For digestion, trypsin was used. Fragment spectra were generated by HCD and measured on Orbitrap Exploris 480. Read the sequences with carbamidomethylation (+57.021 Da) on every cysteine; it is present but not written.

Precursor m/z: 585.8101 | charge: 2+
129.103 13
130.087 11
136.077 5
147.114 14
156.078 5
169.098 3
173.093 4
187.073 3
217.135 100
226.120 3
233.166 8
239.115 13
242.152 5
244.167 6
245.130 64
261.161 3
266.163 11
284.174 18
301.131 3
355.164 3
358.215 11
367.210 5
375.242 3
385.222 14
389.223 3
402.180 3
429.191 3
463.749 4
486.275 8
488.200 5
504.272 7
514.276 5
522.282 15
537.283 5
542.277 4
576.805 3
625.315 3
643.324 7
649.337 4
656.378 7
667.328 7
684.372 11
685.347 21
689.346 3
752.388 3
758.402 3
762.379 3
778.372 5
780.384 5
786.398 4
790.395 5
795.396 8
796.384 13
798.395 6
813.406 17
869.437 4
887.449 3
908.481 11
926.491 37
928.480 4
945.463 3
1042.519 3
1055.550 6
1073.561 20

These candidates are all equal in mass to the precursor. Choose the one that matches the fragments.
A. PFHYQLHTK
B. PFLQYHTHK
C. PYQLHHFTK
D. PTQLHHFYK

Which one? B, PFLQYHTHK.

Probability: 99%
Fragment ions: 147.11: y1, 284.17: y2, 385.22: y3, 522.28: y4, 685.35: y5, 813.41: y6, 926.49: y7, 463.75: y7^2+, 1073.56: y8, 537.28: y8^2+, 245.13: b2, 358.22: b3, 486.28: b4, 649.34: b5, 786.40: b6, 887.45: b7, 129.10: y1-H2O, 130.09: y1-NH3, 266.16: y2-H2O, 367.21: y3-H2O, 504.27: y4-H2O, 795.40: y6-H2O, 796.38: y6-NH3, 908.48: y7-H2O, 1055.55: y8-H2O, 869.44: b7-H2O, 217.14: a2, 758.40: a6, 576.81: prec-H2O^2+, 233.17: FL-CO internal, 239.12: HT internal, 242.15: LQ internal, 261.16: FL internal, 301.13: YH internal, 389.22: FLQ internal, 402.18: YHT internal, 429.19: QYH internal, 542.28: LQYH internal, 136.08: imm Y